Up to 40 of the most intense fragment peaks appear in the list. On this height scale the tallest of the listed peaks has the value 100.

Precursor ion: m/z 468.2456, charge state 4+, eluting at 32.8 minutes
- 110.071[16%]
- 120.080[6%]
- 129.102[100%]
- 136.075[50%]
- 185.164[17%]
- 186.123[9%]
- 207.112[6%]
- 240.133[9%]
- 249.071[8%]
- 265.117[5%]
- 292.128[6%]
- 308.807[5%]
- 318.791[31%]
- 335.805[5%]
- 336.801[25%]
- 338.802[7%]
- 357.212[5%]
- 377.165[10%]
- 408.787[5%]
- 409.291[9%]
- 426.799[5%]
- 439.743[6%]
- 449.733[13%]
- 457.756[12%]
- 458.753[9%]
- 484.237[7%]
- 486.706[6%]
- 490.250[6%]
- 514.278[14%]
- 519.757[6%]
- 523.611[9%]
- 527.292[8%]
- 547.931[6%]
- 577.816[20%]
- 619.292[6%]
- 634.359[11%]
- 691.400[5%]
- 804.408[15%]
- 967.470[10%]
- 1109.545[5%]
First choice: IVKEYQAAYGKELKDD
Confidence: 99%
Alternatives: -
Modifications: none
Theoretical neutral mass: 1868.9520 Da
Error: +0.7 ppm
Intensity explained: 29%
Order not fixed by the main ion series: I1-Q6, G10-K11
Assignments: imm(Y) at 136.075, a2 at 185.164, y7 at 804.408, y3 at 377.165, y8 at 967.470, y2 at 249.071, y8^2+ at 484.237, y5 at 619.292, y4 at 490.250, int. AYG at 292.128, y9^2+ at 519.757, y10 at 1109.545, int. VKE at 357.212

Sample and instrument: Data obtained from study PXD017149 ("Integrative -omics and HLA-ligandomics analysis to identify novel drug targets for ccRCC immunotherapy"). Taxonomy: Homo sapiens. HLA ligandomics of clear cell renal cell carcinoma tumors, paired non-tumor kidney tissue and benign tissues was used to find tumor-exclusive HLA-presented peptides. These were intersected with ccRCC-enriched pathway genes from transcriptomics to propose immunotherapy targets. The sample: material: tumor tissue; clinical group: clear cell renal cell carcinoma; extract: HLA class II peptides (Tü39 and L243 immunoprecipitation). The peptides were measured without protease digestion. Acquired on LTQ Orbitrap with HCD.